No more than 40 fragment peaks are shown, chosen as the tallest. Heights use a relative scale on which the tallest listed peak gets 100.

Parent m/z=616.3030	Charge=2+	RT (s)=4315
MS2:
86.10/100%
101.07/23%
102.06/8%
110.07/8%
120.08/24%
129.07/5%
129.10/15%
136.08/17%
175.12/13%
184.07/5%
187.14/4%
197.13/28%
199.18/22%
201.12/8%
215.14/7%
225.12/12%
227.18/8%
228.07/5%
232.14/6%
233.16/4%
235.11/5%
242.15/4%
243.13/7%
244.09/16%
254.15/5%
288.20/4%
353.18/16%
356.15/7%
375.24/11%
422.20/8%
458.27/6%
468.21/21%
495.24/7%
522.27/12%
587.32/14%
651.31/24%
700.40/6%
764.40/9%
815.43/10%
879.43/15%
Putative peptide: (-17.03)-QIQDLEM(+15.99)SLR
ID confidence: 0.99
Modifications: cyclisation to pyroglutamate on the N-terminus and oxidation on M7
Error: +0.0 ppm
Matched intensity: 72%
Bond coverage: 8 of 9
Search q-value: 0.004
Residues whose order the peaks leave open: Q1-I2
Identified fragments:
86.10 immonium L/I
101.07 immonium Q
102.06 immonium E
175.12 y1
197.13 a2
201.12 internal SL
215.14 internal LE-CO
225.12 b2
242.15 internal IQ
243.13 internal LE
244.09 internal QD
288.20 y2
353.18 b3
375.24 y3
458.27 y4-CH4SO
468.21 b4
495.24 y8-H2O++
522.27 y4
587.32 y5-CH4SO
651.31 y5
700.40 y6-CH4SO
764.40 y6
815.43 y7-CH4SO
879.43 y7

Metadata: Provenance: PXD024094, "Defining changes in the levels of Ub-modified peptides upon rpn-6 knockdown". Biological source: Caenorhabditis elegans. Sample details: material: whole worms; genotype: wild type; time: day 5 of adulthood; extract: diGly (K-ε-GG) peptide enrichment; treatment: vector RNAi (control). The sample was digested using trypsin. The peptide ions were fragmented by HCD; the mass spectrometer was Q Exactive HF.